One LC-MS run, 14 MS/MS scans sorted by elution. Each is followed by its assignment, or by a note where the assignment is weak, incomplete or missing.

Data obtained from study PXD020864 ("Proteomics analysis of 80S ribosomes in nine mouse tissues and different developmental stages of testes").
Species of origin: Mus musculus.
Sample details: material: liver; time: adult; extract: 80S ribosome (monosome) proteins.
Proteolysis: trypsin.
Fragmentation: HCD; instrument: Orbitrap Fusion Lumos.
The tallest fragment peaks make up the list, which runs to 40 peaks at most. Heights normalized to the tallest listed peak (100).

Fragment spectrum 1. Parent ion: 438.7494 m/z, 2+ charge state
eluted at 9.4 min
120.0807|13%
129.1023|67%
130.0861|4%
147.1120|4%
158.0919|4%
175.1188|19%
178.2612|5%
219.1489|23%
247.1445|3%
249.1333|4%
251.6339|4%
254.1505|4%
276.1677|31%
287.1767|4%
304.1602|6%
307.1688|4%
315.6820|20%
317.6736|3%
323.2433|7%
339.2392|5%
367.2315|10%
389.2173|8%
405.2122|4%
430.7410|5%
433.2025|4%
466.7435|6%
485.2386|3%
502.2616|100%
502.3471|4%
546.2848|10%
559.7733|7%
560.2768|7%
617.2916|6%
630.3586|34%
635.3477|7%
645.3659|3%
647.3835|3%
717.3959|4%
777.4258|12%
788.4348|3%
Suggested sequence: VFKPETR (confidence 99%)
Formula: C40H65N11O11
Theoretical neutral mass: 875.4865 Da
Bond coverage: 6 of 6
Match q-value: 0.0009
Identified fragments: [(175.1188, "y1"), (276.1677, "y2"), (405.2122, "y3"), (502.2616, "y4"), (251.6339, "y4(2+)"), (630.3586, "y5"), (315.6820, "y5(2+)"), (777.4258, "y6"), (389.2173, "y6(2+)"), (247.1445, "b2"), (158.0919, "y1-NH3"), (485.2386, "y4-NH3"), (307.1688, "y5-NH3(2+)"), (219.1489, "a2"), (120.0807, "immonium F")]

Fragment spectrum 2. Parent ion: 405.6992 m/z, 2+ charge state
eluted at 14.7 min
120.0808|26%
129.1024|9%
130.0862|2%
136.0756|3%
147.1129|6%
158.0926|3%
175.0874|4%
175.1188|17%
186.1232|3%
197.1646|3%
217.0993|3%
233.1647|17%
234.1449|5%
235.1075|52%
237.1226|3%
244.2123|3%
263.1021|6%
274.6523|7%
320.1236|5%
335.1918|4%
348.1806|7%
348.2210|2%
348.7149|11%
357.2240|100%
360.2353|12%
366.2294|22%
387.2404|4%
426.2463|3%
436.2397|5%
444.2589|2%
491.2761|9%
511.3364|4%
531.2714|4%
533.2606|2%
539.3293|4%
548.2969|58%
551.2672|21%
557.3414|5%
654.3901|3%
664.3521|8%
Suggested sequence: DFGMGKR (confidence 99%)
Formula: C34H55N11O10S
Theoretical neutral mass: 809.3854 Da
Bond coverage: 4 of 6
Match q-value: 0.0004
Identified fragments: [(175.1188, "y1"), (360.2353, "y3"), (491.2761, "y4"), (548.2969, "y5"), (274.6523, "y5(2+)"), (263.1021, "b2"), (320.1236, "b3"), (158.0926, "y1-NH3"), (531.2714, "y5-NH3"), (235.1075, "a2"), (186.1232, "GK internal"), (120.0808, "immonium F")]
Probably co-isolated: FIDTTSK/2 at m/z 406.21, with y1 147.1129, y2 234.1449, y3 335.1918, y4 436.2397, y5 551.2672, y6 664.3521

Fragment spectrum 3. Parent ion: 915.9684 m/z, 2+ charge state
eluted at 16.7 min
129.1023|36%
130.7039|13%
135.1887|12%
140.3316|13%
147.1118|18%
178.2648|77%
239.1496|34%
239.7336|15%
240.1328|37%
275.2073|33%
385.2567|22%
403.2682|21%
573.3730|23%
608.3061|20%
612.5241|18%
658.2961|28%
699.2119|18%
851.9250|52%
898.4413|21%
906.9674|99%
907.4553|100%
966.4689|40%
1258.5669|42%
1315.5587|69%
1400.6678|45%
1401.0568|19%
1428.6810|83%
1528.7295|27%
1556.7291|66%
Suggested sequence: RPQPEEGATYEGIQKK (confidence 90%)
Formula: C79H127N23O27
Theoretical neutral mass: 1829.9272 Da
Bond coverage: 7 of 15
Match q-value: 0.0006
Identified fragments: [(147.1118, "y1"), (275.2073, "y2"), (403.2682, "y3"), (573.3730, "y5"), (608.3061, "b5"), (966.4689, "b9"), (1258.5669, "b11"), (658.2961, "b12(2+)"), (1428.6810, "b13"), (1556.7291, "b14"), (129.1023, "y1-H2O"), (385.2567, "y3-H2O"), (1528.7295, "a14"), (906.9674, "precursor-H2O(2+)"), (907.4553, "precursor-NH3(2+)")]

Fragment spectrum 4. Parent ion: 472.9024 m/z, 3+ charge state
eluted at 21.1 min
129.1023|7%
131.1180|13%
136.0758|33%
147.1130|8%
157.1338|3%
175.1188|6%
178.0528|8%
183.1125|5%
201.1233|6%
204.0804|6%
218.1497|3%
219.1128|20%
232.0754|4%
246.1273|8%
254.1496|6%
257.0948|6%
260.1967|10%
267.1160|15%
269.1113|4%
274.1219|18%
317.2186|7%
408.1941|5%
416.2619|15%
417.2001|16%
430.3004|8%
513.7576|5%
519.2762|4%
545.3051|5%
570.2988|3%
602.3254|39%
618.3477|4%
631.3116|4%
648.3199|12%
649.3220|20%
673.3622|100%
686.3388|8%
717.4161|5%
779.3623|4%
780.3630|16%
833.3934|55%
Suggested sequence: YNLYGKDMKER (confidence 90%)
Formula: C62H97N17O19S
Theoretical neutral mass: 1415.6867 Da
Bond coverage: 3 of 10
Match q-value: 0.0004
Identified fragments: [(175.1188, "y1"), (513.7576, "y8(2+)"), (570.2988, "y9(2+)"), (136.0758, "immonium Y")]
Probably co-isolated: YMESDGIK/2 at m/z 471.71, with y1 147.1130, y2 260.1967, y3 317.2186, y5 519.2762, y6 648.3199, y7 779.3623

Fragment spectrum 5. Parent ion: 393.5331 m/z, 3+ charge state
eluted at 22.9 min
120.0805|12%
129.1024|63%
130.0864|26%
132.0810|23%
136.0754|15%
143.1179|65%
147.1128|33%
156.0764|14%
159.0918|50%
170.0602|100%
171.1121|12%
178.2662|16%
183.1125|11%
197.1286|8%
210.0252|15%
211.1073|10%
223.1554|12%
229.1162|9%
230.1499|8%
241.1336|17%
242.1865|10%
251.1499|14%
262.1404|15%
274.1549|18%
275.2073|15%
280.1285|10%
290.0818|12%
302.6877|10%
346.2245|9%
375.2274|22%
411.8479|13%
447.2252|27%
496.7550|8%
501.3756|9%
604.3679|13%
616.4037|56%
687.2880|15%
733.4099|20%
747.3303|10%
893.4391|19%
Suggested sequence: WVC[Carbamidomethyl]ETKLDK (confidence 99%)
Formula: C52H83N13O16S
Theoretical neutral mass: 1177.5801 Da
Bond coverage: 7 of 8
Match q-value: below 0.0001
Identified fragments: [(147.1128, "y1"), (262.1404, "y2"), (375.2274, "y3"), (604.3679, "y5"), (302.6877, "y5(2+)"), (733.4099, "y6"), (893.4391, "y7"), (447.2252, "y7(2+)"), (496.7550, "y8(2+)"), (129.1024, "y1-H2O"), (130.0864, "y1-NH3"), (159.0918, "immonium W")]

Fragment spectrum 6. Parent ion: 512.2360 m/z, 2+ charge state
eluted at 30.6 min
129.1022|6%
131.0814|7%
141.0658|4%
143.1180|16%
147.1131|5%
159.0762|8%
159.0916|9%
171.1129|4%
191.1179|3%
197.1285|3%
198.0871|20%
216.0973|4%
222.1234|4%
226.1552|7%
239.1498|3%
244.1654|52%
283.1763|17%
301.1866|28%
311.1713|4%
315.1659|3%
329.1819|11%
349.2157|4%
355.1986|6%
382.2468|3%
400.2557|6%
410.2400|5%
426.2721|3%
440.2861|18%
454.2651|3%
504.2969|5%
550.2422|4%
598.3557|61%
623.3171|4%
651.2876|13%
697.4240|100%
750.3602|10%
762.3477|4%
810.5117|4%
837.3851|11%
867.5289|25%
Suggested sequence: WSVTSC[Carbamidomethyl]GAR (confidence 90%)
Formula: C42H66N14O14S
Theoretical neutral mass: 1022.4604 Da
Bond coverage: 4 of 8
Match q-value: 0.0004
Identified fragments: [(550.2422, "y5"), (651.2876, "y6"), (750.3602, "y7"), (837.3851, "y8"), (159.0916, "immonium W")]

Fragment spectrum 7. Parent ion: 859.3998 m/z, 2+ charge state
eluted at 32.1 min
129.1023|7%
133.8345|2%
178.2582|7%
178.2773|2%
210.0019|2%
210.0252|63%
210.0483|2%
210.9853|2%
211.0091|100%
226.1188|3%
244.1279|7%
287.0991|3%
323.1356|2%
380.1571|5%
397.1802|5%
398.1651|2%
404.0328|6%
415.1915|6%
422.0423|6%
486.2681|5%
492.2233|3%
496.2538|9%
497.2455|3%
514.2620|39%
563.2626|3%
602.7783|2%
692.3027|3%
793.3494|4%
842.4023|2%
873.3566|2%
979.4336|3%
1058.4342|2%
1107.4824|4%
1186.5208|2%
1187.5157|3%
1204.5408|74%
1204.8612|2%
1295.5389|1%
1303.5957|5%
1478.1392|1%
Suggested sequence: GNDKVPGAWTEAC[Carbamidomethyl]GQK (confidence 99%)
Formula: C72H112N22O25S
Theoretical neutral mass: 1716.7890 Da
Bond coverage: 9 of 15
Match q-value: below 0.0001
Identified fragments: [(492.2233, "y4"), (563.2626, "y5"), (692.3027, "y6"), (793.3494, "y7"), (979.4336, "y8"), (1107.4824, "y10"), (1204.5408, "y11"), (602.7783, "y11(2+)"), (1303.5957, "y12"), (287.0991, "b3"), (415.1915, "b4"), (514.2620, "b5"), (129.1023, "y1-H2O"), (1186.5208, "y11-H2O"), (1187.5157, "y11-NH3"), (397.1802, "b4-H2O"), (398.1651, "b4-NH3"), (496.2538, "b5-H2O"), (486.2681, "a5"), (226.1188, "PGA internal"), (244.1279, "DK internal")]

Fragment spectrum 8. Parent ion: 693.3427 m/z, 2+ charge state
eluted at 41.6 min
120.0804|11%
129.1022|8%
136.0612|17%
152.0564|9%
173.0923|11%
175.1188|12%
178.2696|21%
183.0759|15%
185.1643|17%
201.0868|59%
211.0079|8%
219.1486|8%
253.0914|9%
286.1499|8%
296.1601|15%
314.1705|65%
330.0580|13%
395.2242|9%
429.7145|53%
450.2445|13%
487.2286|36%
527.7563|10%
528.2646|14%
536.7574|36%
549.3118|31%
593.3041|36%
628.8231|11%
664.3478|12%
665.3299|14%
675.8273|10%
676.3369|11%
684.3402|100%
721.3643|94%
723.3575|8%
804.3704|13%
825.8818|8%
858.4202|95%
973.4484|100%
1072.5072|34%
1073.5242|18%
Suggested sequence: EALVDHGDVFAGR (confidence 99%)
Formula: C60H92N18O20
Theoretical neutral mass: 1384.6735 Da
Bond coverage: 10 of 12
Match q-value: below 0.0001
Identified fragments: [(175.1188, "y1"), (450.2445, "y4"), (549.3118, "y5"), (664.3478, "y6"), (721.3643, "y7"), (858.4202, "y8"), (429.7145, "y8(2+)"), (973.4484, "y9"), (487.2286, "y9(2+)"), (1072.5072, "y10"), (536.7574, "y10(2+)"), (593.3041, "y11(2+)"), (628.8231, "y12(2+)"), (201.0868, "b2"), (314.1705, "b3"), (528.2646, "b5"), (665.3299, "b6"), (286.1499, "y3-NH3"), (527.7563, "y10-H2O(2+)"), (183.0759, "b2-H2O"), (296.1601, "b3-H2O"), (395.2242, "b4-H2O"), (173.0923, "a2"), (684.3402, "precursor-H2O(2+)"), (253.0914, "DH internal"), (120.0804, "immonium F")]

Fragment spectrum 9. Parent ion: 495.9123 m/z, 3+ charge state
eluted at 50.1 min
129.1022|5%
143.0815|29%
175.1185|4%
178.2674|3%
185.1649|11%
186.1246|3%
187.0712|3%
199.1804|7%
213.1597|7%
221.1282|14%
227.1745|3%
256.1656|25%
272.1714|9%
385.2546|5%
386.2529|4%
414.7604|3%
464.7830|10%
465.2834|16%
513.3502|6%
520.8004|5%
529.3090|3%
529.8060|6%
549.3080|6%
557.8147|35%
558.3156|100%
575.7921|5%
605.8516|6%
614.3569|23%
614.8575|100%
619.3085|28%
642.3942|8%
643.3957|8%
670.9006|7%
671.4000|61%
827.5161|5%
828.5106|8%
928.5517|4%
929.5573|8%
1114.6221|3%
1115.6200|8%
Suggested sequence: TFSSMVSNGFRPR (confidence 90%)
Formula: C64H100N20O19S
Theoretical neutral mass: 1484.7194 Da
Bond coverage: 4 of 12
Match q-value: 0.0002
Identified fragments: [(175.1185, "y1"), (272.1714, "y2"), (575.7921, "y10(2+)"), (619.3085, "y11(2+)"), (558.3156, "y4-NH3"), (221.1282, "a2")]

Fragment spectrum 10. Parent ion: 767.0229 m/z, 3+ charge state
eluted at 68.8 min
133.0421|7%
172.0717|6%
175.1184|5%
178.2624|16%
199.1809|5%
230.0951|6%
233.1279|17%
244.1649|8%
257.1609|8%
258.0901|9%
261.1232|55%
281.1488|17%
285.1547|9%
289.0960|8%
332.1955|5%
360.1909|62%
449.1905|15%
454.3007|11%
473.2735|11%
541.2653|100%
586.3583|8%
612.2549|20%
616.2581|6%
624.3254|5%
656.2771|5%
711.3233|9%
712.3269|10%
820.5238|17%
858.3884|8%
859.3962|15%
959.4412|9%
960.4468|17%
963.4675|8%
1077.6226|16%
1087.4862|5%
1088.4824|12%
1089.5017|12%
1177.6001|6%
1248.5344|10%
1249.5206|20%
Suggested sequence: EC[Carbamidomethyl]MC[Carbamidomethyl]EVEGQVPC[Carbamidomethyl]PGLVPLPK (confidence 60%)
Identified fragments: [(244.1649, "y2"), (454.3007, "y4"), (820.5238, "y8"), (1077.6226, "y10"), (133.0421, "immonium C(cam)")]

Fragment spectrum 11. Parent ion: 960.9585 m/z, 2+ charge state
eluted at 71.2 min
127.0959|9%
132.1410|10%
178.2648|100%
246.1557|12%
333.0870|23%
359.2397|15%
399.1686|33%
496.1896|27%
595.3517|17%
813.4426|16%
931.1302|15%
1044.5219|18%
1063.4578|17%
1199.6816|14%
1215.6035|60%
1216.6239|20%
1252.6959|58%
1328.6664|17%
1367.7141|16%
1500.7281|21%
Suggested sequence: IFC[Carbamidomethyl]GDLGNEVNDDILAR (confidence 90%)
Formula: C81H129N23O29S
Theoretical neutral mass: 1919.9047 Da
Bond coverage: 6 of 16
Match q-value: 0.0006
Identified fragments: [(246.1557, "y2"), (359.2397, "y3"), (1044.5219, "y9"), (1215.6035, "y11"), (1328.6664, "y12"), (1500.7281, "y14"), (333.0870, "C[Carbamidomethyl]GD internal")]

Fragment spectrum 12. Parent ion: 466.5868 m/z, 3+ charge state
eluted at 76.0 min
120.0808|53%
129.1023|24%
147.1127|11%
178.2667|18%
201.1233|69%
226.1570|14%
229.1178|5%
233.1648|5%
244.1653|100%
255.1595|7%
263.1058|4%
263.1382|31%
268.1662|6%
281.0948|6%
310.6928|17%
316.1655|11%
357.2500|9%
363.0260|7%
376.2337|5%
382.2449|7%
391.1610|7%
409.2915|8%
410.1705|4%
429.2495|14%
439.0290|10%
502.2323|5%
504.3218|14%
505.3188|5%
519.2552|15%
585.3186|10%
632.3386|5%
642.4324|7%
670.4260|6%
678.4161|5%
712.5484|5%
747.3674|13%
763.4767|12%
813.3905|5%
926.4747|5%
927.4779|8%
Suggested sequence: DIKFQDFFIPK (confidence 99%)
Formula: C69H100N14O17
Theoretical neutral mass: 1396.7391 Da
Bond coverage: 7 of 10
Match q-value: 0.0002
Identified fragments: [(147.1127, "y1"), (244.1653, "y2"), (357.2500, "y3"), (504.3218, "y4"), (585.3186, "y9(2+)"), (229.1178, "b2"), (632.3386, "b5"), (747.3674, "b6"), (129.1023, "y1-H2O"), (226.1570, "y2-H2O"), (201.1233, "a2"), (391.1610, "FQD internal"), (410.1705, "DFF internal"), (519.2552, "KFQD internal"), (120.0808, "immonium F")]

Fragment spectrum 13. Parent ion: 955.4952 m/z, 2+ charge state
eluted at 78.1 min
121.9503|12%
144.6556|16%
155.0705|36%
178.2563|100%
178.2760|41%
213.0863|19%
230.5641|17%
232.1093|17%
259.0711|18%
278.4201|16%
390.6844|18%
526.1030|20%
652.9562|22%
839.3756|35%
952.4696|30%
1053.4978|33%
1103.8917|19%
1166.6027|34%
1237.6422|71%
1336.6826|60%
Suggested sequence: STVNTAVALTLAC[Carbamidomethyl]FGTQR (confidence 90%)
Formula: C81H136N24O27S
Theoretical neutral mass: 1908.9727 Da
Bond coverage: 6 of 17
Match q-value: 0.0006
Identified fragments: [(839.3756, "y7"), (952.4696, "y8"), (1053.4978, "y9"), (1166.6027, "y10"), (1237.6422, "y11"), (1336.6826, "y12")]

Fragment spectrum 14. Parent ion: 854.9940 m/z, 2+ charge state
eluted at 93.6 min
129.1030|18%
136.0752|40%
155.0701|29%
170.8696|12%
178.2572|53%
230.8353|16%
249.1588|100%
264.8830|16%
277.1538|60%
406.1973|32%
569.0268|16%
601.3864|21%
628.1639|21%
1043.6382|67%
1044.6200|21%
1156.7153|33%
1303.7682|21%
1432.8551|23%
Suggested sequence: YLEFISEIIIEVLK (confidence 90%)
Formula: C83H133N15O23
Theoretical neutral mass: 1707.9699 Da
Bond coverage: 5 of 13
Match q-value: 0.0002
Identified fragments: [(601.3864, "y5"), (1043.6382, "y9"), (1156.7153, "y10"), (1303.7682, "y11"), (1432.8551, "y12"), (277.1538, "b2"), (406.1973, "b3"), (129.1030, "y1-H2O"), (249.1588, "a2"), (136.0752, "immonium Y")]